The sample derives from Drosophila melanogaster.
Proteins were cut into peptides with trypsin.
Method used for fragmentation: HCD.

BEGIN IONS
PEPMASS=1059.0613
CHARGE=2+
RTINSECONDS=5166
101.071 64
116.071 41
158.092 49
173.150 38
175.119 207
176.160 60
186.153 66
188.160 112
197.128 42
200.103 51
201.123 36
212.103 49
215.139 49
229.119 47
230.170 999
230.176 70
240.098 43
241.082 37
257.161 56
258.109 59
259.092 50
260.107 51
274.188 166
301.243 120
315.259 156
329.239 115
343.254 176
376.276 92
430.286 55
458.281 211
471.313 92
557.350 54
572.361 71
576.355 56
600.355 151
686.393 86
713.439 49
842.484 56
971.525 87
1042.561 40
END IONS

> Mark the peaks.
175.119 [y(1) +R]; 274.188 [y(2) +V]; 343.254 [b(1) +(+229.16)-I]; 471.313 [b(2) +Q]; 600.355 [b(3) +E]; 713.439 [b(4) +I]; 842.484 [b(5) +E]; 971.525 [b(6) +E]; 158.092 [y(1)-NH3]; 257.161 [y(2)-NH3]; 315.259 [a(1)]; 572.361 [a(3)]; 101.071 [Q immonium]; 230.170 [tag ion]

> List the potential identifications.
(+229.16)-IQEIEEMQAQTIAEVR
Estimated confidence: 0.99

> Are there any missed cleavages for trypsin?
No missed sites.